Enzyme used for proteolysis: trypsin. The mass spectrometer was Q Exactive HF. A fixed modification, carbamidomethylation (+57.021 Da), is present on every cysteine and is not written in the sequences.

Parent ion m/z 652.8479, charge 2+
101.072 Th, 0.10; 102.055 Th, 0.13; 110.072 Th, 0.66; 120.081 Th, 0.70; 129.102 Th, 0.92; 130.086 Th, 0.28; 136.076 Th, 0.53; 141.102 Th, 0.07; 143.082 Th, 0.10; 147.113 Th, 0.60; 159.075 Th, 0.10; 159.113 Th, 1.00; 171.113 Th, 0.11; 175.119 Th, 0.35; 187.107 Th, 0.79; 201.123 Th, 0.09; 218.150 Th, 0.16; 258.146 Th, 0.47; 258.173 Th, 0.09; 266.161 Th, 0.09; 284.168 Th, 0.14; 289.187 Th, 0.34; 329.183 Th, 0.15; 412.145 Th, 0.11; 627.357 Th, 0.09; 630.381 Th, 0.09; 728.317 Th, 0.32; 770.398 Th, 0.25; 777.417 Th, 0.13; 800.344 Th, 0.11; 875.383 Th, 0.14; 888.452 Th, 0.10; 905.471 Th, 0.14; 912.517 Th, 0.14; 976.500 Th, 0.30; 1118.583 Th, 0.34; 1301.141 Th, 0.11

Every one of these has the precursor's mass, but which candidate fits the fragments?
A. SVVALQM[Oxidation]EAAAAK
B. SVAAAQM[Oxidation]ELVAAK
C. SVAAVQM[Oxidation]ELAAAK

B, SVAAAQM[Oxidation]ELVAAK. Looking at matched b and y ions, we get 5 for A, 11 for B and 8 for C.

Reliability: firm, 99%
Marked peaks: 101.072 [imm(Q)], 102.055 [imm(E)], 129.102 [y1-H2O+], 130.086 [y1-NH3+], 143.082 [AA internal], 147.113 [y1+], 159.113 [a2+], 171.113 [VA internal], 187.107 [b2+], 201.123 [y2-NH3+], 218.150 [y2+], 258.146 [b3+], 289.187 [y3+], 329.183 [b4+], 630.381 [y6+], 777.417 [y7+], 888.452 [y8-NH3+], 905.471 [y8+], 912.517 [y9-CH4SO+], 976.500 [y9+], 1118.583 [y11+]